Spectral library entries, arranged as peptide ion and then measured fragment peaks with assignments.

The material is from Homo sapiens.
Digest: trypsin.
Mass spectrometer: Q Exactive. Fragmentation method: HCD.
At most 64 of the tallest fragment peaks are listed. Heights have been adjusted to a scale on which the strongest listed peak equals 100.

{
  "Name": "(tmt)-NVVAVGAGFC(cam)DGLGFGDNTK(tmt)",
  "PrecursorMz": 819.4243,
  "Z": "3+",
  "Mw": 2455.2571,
  "peakList": [[120.081, 53, "immonium F"], [133.043, 12, "immonium C(cam)"], [165.102, 4], [175.119, 7], [177.102, 16, "int(GF-CO)"], [186.087, 4, "int(GAG)"], [205.097, 7, "int(GF)"], [228.134, 4, "int(AVG)"], [230.170, 41, "tag ion"], [248.181, 8], [276.065, 11, "int(C(cam)D)"], [305.161, 4], [307.197, 5], [333.086, 24, "int(C(cam)DG)"], [341.708, 20], [344.213, 21, "b_1"], [345.197, 6], [356.731, 5], [365.238, 4], [376.275, 39, "y_1"], [385.242, 21], [392.231, 6], [406.229, 63], [415.287, 15, "a_2"], [420.759, 9], [432.266, 5], [443.281, 41, "b_2"], [449.272, 7], [471.749, 36], [477.323, 23, "y_2"], [480.155, 6, "int(GFC(cam)D)"], [514.355, 4, "a_3"], [531.286, 10], [542.350, 53, "b_3"], [545.283, 13], [545.349, 14], [555.318, 7], [574.338, 7, "y_3-NH3"], [591.367, 43, "y_3"], [613.387, 100, "b_4"], [682.406, 6], [684.460, 8, "a_5"], [706.388, 12, "y_4"], [712.455, 57, "b_5"], [745.402, 5, "y_5-H2O"], [746.389, 5, "y_5-NH3"], [763.414, 56, "y_5"], [769.477, 41, "b_6"], [805.921, 6], [811.455, 6], [840.513, 31, "b_7"], [844.489, 6], [897.536, 51, "b_8"], [910.484, 16, "y_6"], [942.492, 6], [950.482, 5, "y_7-NH3"], [959.518, 4], [967.504, 50, "y_7"], [1016.613, 8, "a_9"], [1044.604, 18, "b_9"], [1137.608, 6, "y_9"], [1319.660, 4, "b_11"], [1376.688, 4, "b_12"], [1377.678, 4]]
}
Estimated probability: 99%